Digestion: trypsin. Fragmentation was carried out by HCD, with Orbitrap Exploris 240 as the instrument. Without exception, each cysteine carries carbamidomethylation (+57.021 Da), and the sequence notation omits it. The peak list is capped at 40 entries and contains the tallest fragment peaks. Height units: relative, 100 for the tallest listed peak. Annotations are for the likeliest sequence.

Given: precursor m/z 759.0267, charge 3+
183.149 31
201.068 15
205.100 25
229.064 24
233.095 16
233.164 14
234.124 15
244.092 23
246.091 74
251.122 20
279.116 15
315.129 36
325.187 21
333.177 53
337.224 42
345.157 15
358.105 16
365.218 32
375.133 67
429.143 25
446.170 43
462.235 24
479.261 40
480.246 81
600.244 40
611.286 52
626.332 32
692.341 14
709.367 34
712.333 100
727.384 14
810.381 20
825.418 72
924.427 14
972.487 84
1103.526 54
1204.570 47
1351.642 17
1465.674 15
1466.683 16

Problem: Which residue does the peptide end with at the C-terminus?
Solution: Lysine (K)

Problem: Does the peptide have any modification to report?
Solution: No modification to report.

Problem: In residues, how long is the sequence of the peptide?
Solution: 20 residues long.

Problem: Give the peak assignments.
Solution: 333.177 y3 +GEK; 480.246 y4 +F; 611.286 y5 +M; 712.333 y6 +T; 825.418 y7 +L; 972.487 y8 +F; 1103.526 y9 +M; 1204.570 y10 +T; 1351.642 y11 +F; 1465.674 y12 +N; 246.091 b2 +MN; 375.133 b3 +E; 446.170 b4 +A; 600.244 b6 +PG; 810.381 b8 +PI; 924.427 b9 +N; 462.235 y4-H2O; 229.064 b2-NH3; 358.105 b3-NH3; 429.143 b4-NH3; 205.100 int TM-CO; 233.095 int TM; 244.092 int NE; 251.122 int MF-CO; 279.116 int MF; 315.129 int NEA; 325.187 int PIN; 365.218 int PGPI; 479.261 int PGPIN; 626.332 int PGPINF; 1466.683 y12 13C

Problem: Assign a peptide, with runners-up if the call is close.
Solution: MNEAPGPINFTMFLTMFGEK
Estimated confidence: 0.99

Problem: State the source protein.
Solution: Myosin regulatory light chain 12A (MYL12A, P19105), residues 73 to 92 (other genes whose proteins hold it: 1).

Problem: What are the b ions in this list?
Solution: b2, b3, b4, b6, b8 and b9.

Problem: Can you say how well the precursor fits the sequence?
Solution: The computed m/z is 759.0247; the error is therefore +2.6 ppm.